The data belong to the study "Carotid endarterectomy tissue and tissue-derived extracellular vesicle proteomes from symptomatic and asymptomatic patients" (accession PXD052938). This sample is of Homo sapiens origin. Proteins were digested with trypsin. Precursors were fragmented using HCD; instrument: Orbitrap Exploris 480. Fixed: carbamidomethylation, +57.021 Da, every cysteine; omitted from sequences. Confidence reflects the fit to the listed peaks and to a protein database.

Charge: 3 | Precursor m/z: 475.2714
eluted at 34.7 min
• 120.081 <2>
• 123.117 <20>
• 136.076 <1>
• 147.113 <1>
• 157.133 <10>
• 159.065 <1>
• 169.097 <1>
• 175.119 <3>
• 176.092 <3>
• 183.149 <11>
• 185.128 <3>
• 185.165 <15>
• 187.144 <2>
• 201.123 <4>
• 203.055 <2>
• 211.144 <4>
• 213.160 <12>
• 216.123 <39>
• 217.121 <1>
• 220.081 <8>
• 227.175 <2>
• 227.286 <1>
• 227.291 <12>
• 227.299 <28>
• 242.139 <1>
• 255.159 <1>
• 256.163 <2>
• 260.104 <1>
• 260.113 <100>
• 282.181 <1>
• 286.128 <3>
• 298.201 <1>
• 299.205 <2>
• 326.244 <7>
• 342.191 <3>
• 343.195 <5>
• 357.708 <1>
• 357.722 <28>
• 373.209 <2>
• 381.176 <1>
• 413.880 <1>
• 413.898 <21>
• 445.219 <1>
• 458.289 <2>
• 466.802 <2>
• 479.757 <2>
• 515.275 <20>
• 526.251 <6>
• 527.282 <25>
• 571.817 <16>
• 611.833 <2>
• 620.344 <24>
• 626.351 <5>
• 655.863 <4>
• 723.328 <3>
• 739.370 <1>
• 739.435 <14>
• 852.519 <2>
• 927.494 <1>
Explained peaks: {"a2": 157.133, "y1": 175.119, "b2": 185.128, "b3": 282.181, "y6^2": 357.722, "y11^3": 413.898, "y8^2": 479.757, "y9^2": 515.275, "internal PLAED": 526.251, "y10^2": 571.817, "y11-17^2": 611.833, "y11^2": 620.344, "y12^2": 655.863}
Proposed peptide: LAPLAEDVRGNLR [99%]
Modifications: none
Chemical formula: C61H106N20O19
Explained intensity: 28%
Cleavages seen: 7 of 12
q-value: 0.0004
Protein: Apolipoprotein A-IV (APOA4, P06727)
Species: Homo sapiens
Measured neutral mass: 1422.792 Da
Stretches of unproven order: E6-D7, V8-L12